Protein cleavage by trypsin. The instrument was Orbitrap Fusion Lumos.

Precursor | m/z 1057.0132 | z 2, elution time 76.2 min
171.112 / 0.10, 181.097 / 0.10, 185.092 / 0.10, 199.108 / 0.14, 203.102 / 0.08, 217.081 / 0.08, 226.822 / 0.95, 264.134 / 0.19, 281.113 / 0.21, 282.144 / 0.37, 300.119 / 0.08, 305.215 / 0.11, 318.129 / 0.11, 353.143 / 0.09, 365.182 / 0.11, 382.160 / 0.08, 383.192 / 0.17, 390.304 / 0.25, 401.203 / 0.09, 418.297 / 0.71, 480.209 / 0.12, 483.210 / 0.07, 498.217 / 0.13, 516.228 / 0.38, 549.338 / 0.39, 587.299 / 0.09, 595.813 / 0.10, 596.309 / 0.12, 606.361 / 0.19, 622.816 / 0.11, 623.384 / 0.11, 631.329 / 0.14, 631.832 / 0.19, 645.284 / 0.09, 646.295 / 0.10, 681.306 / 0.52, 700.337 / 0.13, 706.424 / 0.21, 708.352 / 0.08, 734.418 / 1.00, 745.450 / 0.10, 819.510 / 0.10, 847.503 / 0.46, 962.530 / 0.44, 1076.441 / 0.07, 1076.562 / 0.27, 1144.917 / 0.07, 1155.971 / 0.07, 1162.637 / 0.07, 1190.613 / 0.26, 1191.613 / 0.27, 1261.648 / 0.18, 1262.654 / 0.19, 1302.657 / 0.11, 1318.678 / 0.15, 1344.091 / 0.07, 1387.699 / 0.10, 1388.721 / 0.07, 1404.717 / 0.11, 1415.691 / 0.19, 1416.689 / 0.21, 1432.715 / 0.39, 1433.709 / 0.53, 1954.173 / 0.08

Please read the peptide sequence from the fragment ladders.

The precursor's neutral mass is 2112.012 Da, given m/z 1057.0132 and charge 2+.

y-ion ladder, read starting at the C-terminus, from H2O plus a proton (19.018):
y2 281.113: +262.095 = possibly D + F, or M + M
y3 382.160: +101.047 = T
y4 483.210: +101.050 = T
y6 681.306: +198.096 = possibly P + T
Delta (MH+ - last y): 1431.71 = a stretch of undetermined residues

Stepping through the b ions from the N-terminus, beginning from a proton (1.007):
b1 418.297: +417.290 = L/I with the terminal +304.21
b2 549.338: +131.041 = M
b3 606.361: +57.023 = G
b4 734.418: +128.057 = Q
b5 847.503: +113.085 = L/I
b6 962.530: +115.027 = D
b7 1076.562: +114.032 = N
b8 1190.613: +114.051 = N
b9 1261.648: +71.035 = A
b10 1318.678: +57.030 = G
b11 1432.715: +114.037 = N

Result: [TMTpro]-LMGQLDNNAGN[198.096]TT[262.095], incomplete where a mass is shown. Any L could be I.

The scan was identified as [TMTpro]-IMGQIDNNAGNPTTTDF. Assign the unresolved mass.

- PT: calculated 198.100, observed 198.096
- DF: calculated 262.095, observed 262.095
Calculated mass 2112.012 Da; observed 2112.012 Da.

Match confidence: high
Fragment ions: [(734.418, "b4"), (418.297, "b1"), (1433.709, "b11 M+1"), (681.306, "y6"), (847.503, "b5"), (962.530, "b6"), (1432.715, "b11"), (549.338, "b2"), (516.228, "PTTTD internal"), (1076.562, "b7"), (1191.613, "b8 M+1"), (1190.613, "b8"), (390.304, "a1"), (1416.689, "b11-NH3 M+1"), (281.113, "y2"), (706.424, "a4"), (1415.691, "b11-NH3"), (1262.654, "b9 M+1"), (606.361, "b3"), (1261.648, "b9"), (1318.678, "b10"), (199.108, "PT internal"), (318.129, "TTD internal"), (1404.717, "a11"), (305.215, "cleaved tag"), (185.092, "TT-H2O internal"), (171.112, "PT-CO internal"), (819.510, "a5"), (181.097, "PT-H2O internal"), (401.203, "PTTT internal"), (382.160, "y3"), (217.081, "TD internal"), (203.102, "TT internal"), (300.119, "TTD-H2O internal"), (483.210, "y4")]